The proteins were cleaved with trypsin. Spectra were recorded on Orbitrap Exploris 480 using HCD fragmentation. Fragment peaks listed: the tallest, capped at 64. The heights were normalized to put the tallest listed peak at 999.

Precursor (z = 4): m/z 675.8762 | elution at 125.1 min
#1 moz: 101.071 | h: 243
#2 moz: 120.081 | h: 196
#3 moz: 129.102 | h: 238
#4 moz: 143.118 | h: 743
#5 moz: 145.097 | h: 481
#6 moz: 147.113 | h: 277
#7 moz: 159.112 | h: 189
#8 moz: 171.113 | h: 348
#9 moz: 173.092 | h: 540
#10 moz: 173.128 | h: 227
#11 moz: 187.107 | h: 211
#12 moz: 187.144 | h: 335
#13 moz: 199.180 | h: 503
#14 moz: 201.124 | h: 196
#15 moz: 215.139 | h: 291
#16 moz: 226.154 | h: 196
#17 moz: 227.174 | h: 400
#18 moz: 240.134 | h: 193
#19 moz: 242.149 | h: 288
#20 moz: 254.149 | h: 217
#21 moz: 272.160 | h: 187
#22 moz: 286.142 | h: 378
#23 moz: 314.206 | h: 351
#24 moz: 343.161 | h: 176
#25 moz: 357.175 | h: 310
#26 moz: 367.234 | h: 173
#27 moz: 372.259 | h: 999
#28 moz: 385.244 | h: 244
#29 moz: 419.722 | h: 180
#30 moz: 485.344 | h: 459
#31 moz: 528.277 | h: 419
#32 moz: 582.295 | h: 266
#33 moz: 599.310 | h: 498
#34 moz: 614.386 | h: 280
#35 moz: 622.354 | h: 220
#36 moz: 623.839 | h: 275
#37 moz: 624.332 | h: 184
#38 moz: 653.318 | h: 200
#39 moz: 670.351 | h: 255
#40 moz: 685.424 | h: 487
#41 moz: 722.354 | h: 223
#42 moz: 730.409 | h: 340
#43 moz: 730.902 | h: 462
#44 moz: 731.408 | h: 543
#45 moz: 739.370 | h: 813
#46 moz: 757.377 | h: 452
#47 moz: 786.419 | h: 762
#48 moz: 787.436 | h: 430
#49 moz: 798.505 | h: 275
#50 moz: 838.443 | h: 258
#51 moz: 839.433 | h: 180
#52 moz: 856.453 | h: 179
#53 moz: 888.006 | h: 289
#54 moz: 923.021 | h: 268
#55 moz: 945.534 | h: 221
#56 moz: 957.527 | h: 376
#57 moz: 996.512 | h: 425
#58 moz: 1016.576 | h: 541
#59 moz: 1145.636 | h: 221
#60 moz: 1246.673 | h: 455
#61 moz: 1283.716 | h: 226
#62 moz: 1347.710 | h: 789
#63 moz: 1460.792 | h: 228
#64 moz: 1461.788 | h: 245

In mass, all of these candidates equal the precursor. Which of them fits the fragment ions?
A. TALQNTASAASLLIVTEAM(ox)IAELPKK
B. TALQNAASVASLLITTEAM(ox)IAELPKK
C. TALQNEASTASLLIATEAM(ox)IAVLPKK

Answer: B

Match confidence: 0.99
What each peak is: 101.071 (imm(Q)) | 129.102 (y1-H2O) | 143.118 (VA-CO internal) | 145.097 (a2) | 147.113 (y1) | 159.112 (SV-CO internal) | 171.113 (VA internal) | 173.092 (b2) | 173.128 (SL-CO internal) | 187.107 (SV internal) | 187.144 (IT-CO internal) | 199.180 (LL-CO internal) | 201.124 (SL internal) | 215.139 (IT internal) | 226.154 (PK internal) | 227.174 (LL internal) | 242.149 (LQ internal) | 254.149 (ASL-H2O internal) | 272.160 (ASL internal) | 314.206 (SLL internal) | 372.259 (y3) | 385.244 (ASLL internal) | 485.344 (y4) | 528.277 (b5) | 582.295 (b6-NH3) | 599.310 (b6) | 614.386 (y5) | 623.839 (y11++) | 653.318 (b7-NH3) | 670.351 (b7) | 685.424 (y6) | 730.902 (y13++) | 731.408 (y13++ isotope) | 739.370 (b8-H2O) | 757.377 (b8) | 787.436 (y14++) | 798.505 (y7) | 838.443 (b9-H2O) | 839.433 (b9-NH3) | 856.453 (b9) | 923.021 (y17++) | 945.534 (y8) | 996.512 (b11-H2O) | 1016.576 (y9) | 1145.636 (y10) | 1246.673 (y11) | 1283.716 (y12-CH4SO) | 1347.710 (y12) | 1460.792 (y13) | 1461.788 (y13 isotope)